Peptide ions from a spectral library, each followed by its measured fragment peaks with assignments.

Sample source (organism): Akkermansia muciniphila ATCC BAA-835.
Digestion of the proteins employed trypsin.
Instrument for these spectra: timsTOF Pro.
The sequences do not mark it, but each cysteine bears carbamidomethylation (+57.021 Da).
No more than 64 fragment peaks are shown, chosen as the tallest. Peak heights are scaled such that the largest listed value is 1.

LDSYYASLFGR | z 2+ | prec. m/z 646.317
* '1072.600','1.00'
* '650.360','0.32' [y6]
* '813.424','0.26' [y7]
* '579.323','0.20' [y5]
* '1290.642','0.12'
* '316.151','0.11' [b3]
* '1063.521','0.10' [y9]
* '975.550','0.08'
* '433.208','0.06'
* '1274.627','0.05'
* '298.142','0.05' [b3-H2O]
* '975.543','0.05'
* '492.290','0.04' [y4]
* '600.230','0.04'
* '637.361','0.04'
* '714.342','0.04'
* '348.116','0.03' [internal DSY-H2O]
* '642.272','0.03' [b5]
* '878.499','0.03'
* '750.433','0.02'
* '926.497','0.02'
* '359.266','0.02'
* '1063.513','0.02'
* '489.285','0.02'
* '546.285','0.02'
* '614.278','0.02' [a5]
* '782.340','0.02' [b7-H2O]
* '251.104','0.02'
* '229.117','0.02' [b2]
* '826.418','0.02'
* '794.400','0.02'
* '536.783','0.02'
* '686.355','0.02'
* '415.166','0.02'
* '599.280','0.02'
* '594.255','0.01'
* '978.487','0.01'
* '1063.491','0.01'
* '414.160','0.01'
* '1178.548','0.01' [y10]
* '232.139','0.01' [y2]
* '366.130','0.01' [internal DSY]
* '442.251','0.01'
* '451.215','0.01'
* '977.489','0.01'
* '891.424','0.01'
* '849.464','0.01'
* '595.270','0.01'
* '813.071','0.01'
Match probability: 99%